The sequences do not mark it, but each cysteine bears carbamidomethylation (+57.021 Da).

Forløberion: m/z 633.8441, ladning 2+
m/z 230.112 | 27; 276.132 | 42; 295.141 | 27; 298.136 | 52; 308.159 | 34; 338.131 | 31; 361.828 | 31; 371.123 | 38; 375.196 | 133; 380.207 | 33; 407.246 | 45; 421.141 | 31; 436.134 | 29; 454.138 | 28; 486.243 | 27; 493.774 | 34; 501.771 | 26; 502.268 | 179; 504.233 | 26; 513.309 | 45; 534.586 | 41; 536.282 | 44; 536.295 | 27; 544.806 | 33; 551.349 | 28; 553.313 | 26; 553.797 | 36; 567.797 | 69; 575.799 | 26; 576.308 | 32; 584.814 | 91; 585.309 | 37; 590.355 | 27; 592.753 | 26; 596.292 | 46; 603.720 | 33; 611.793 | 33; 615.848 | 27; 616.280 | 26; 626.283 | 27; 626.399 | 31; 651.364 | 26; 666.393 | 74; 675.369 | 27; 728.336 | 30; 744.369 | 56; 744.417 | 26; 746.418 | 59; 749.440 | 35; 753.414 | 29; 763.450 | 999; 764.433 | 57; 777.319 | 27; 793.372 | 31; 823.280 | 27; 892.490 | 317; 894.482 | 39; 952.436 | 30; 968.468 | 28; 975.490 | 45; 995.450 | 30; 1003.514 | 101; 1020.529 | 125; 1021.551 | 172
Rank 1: VFQEPIQLHR 0.85
Elemental formula: C58H91N17O15 | Calculated mass: 1265.6881 Da | Precursor mass error: -11.4 ppm | Share of listed intensity explained: 54% | Backbone bonds with an ion: 5 of 9 | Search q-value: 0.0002 | Observed mass: 1265.674 Da | Residues the ladder does not order: V1-F2, Q7-R10
Identified fragments:
m/z 230.112 | 27 <unassigned>; 276.132 | 42 <FQ internal>; 295.141 | 27 <unassigned>; 298.136 | 52 <unassigned>; 308.159 | 34 <unassigned>; 338.131 | 31 <unassigned>; 361.828 | 31 <unassigned>; 371.123 | 38 <unassigned>; 375.196 | 133 <b(3)>; 380.207 | 33 <unassigned>; 407.246 | 45 <y(3)-H2O>; 421.141 | 31 <unassigned>; 436.134 | 29 <unassigned>; 454.138 | 28 <unassigned>; 486.243 | 27 <unassigned>; 493.774 | 34 <unassigned>; 501.771 | 26 <y(8)-H2O^2>; 502.268 | 179 <y(8)-NH3^2>; 504.233 | 26 <b(4)>; 513.309 | 45 <unassigned>; 534.586 | 41 <unassigned>; 536.282 | 44 <unassigned>; 536.295 | 27 <y(4)-NH3>; 544.806 | 33 <unassigned>; 551.349 | 28 <unassigned>; 553.313 | 26 <y(4)>; 553.797 | 36 <unassigned>; 567.797 | 69 <unassigned>; 575.799 | 26 <y(9)-NH3^2>; 576.308 | 32 <unassigned>; 584.814 | 91 <unassigned>; 585.309 | 37 <unassigned>; 590.355 | 27 <unassigned>; 592.753 | 26 <unassigned>; 596.292 | 46 <unassigned>; 603.720 | 33 <unassigned>; 611.793 | 33 <unassigned>; 615.848 | 27 <unassigned>; 616.280 | 26 <unassigned>; 626.283 | 27 <unassigned>; 626.399 | 31 <unassigned>; 651.364 | 26 <unassigned>; 666.393 | 74 <y(5)>; 675.369 | 27 <unassigned>; 728.336 | 30 <unassigned>; 744.369 | 56 <unassigned>; 744.417 | 26 <unassigned>; 746.418 | 59 <y(6)-NH3>; 749.440 | 35 <unassigned>; 753.414 | 29 <unassigned>; 763.450 | 999 <y(6)>; 764.433 | 57 <unassigned>; 777.319 | 27 <unassigned>; 793.372 | 31 <unassigned>; 823.280 | 27 <unassigned>; 892.490 | 317 <y(7)>; 894.482 | 39 <unassigned>; 952.436 | 30 <unassigned>; 968.468 | 28 <unassigned>; 975.490 | 45 <unassigned>; 995.450 | 30 <unassigned>; 1003.514 | 101 <y(8)-NH3>; 1020.529 | 125 <y(8)>; 1021.551 | 172 <unassigned>

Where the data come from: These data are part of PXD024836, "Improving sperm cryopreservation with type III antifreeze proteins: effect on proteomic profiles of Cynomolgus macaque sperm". Recorded for this sample: organism: Macaca fascicularis; material: sperm. Cleaved with trypsin. Spectra were acquired on timsTOF Pro.